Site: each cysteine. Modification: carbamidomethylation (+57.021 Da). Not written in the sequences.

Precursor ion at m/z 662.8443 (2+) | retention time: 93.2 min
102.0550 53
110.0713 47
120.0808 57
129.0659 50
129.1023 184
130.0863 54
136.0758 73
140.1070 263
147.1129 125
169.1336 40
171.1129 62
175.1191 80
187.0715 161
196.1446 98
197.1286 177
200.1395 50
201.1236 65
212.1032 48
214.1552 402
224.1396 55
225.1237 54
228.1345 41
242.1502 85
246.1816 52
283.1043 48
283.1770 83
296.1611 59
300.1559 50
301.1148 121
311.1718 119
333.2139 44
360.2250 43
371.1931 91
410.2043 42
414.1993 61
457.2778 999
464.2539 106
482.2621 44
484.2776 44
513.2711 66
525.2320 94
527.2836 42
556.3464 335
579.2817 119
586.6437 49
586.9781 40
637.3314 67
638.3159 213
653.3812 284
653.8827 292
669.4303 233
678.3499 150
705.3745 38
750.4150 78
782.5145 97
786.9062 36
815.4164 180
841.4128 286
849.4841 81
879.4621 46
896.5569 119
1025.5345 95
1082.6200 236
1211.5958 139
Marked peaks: 147.1129 -> y1 +K, 246.1816 -> y2 +V, 333.2139 -> y3 +S, 464.2539 -> y4 +M, 579.2817 -> y5 +D, 678.3499 -> y6 +V, 841.4128 -> y7 +Y, 1025.5345 -> y8 +K[Propionyl], 513.2711 -> y8(2+), 1211.5958 -> y10 +GE, 171.1129 -> b2 +IG, 300.1559 -> b3 +E, 484.2776 -> b4 +K[Propionyl], 129.1023 -> y1-H2O, 130.0863 -> y1-NH3, 102.0550 -> imm E, 136.0758 -> imm Y
Top candidate: IGEK[Propionyl]YVDMSVK (prob. 90%)
Formula: C59H97N13O19S
Intensity explained: 22%
Bond coverage: 10 of 10
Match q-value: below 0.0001
Protein match: ATP synthase peripheral stalk subunit OSCP, mitochondrial (ATP5PO, P48047)
Order not fixed by the main ion series: none

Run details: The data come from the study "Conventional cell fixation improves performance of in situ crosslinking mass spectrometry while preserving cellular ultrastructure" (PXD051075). Species listed for the study: Escherichia coli and Homo sapiens. Experimental condition: strain: A549; material: cells; treatment: no fixation; dose: 1 mM labeling reagent; time: 30 min labeling; medium: Ham's F-12K with 10% FBS. Digestion protease: trypsin. Acquisition: HCD on Orbitrap Eclipse.